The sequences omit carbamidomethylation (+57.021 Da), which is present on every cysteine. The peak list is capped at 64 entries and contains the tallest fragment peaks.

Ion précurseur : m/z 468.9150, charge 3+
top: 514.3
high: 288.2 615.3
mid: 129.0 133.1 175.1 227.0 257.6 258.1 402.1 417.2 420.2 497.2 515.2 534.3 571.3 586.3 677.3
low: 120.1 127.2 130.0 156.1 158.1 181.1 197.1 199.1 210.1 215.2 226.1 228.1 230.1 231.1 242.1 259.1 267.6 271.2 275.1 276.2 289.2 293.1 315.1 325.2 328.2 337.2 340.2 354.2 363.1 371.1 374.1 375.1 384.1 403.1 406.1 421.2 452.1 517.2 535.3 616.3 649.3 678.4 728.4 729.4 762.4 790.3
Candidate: KFSGPCITPEIR
ID confidence: almost certain, 99%
Close rivals: none
Precursor mass error: +0.0 ppm | Explained intensity: 59% | Bonds covered: 10 of 11 | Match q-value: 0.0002 | Precursor neutral mass: 1403.723 Da | Residues the ladder does not order: K1-F2
Peak annotations:
- Imm-F, 120.1
- y1-NH3, 158.1
- y1, 175.1
- y4++, 257.6
- y2-NH3, 271.2
- b2, 276.2
- y2, 288.2
- b3, 363.1
- b4-H2O, 402.1
- y3, 417.2
- b4, 420.2
- b4 M+1, 421.2
- y4-NH3, 497.2
- y4, 514.3
- y4 M+1, 515.2
- b5, 517.2
- y5, 615.3
- y5 M+1, 616.3
- b6, 677.3
- b6 M+1, 678.4
- y6, 728.4
- y6 M+1, 729.4
- b7, 790.3

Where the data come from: Proteolysis: trypsin. The fragments were produced by HCD. The fragment scans are low resolution (about ±0.5 m/z).